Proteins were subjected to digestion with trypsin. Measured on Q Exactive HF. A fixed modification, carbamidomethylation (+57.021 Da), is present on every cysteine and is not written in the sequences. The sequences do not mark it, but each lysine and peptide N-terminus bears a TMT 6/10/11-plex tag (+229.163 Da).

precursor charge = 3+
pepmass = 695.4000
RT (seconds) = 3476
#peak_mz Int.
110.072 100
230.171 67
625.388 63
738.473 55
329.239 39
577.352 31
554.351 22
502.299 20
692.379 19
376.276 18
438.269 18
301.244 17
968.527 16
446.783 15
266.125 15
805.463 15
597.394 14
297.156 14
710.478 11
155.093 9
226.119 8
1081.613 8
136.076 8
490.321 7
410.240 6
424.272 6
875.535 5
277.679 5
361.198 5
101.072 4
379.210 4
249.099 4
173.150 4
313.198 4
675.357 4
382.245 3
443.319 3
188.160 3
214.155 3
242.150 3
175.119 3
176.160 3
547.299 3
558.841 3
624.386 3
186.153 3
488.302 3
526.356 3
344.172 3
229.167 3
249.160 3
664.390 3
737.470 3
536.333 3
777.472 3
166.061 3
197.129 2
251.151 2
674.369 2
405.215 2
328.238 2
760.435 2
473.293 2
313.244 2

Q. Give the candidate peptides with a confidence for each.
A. VPQAIHQLYLDSNK, probability 90%

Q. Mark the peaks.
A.
y1	376.276
y2	490.321
y3	577.352
y4	692.379
y5	805.463
y6	968.527
y7	1081.613
b1	329.239
b3	554.351
b4	625.388
b5	738.473
b6	875.535
b6++	438.269
b7++	502.299
b8++	558.841
y2-NH3	473.293
y4-H2O	674.369
y4-NH3	675.357
a1	301.244
a3	526.356
a4	597.394
a5	710.478
internal QL-CO	214.155
internal PQ	226.119
internal QL	242.150
internal IH	251.151
internal HQ	266.125
internal PQA	297.156
internal IHQ	379.210
internal QLY	405.215
internal PQAI	410.240
internal PQAIH	547.299
imm(Q)	101.072
imm(H)	110.072
imm(Y)	136.076
tag ion	230.171

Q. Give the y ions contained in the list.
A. y1, y2, y3, y4, y5, y6 and y7.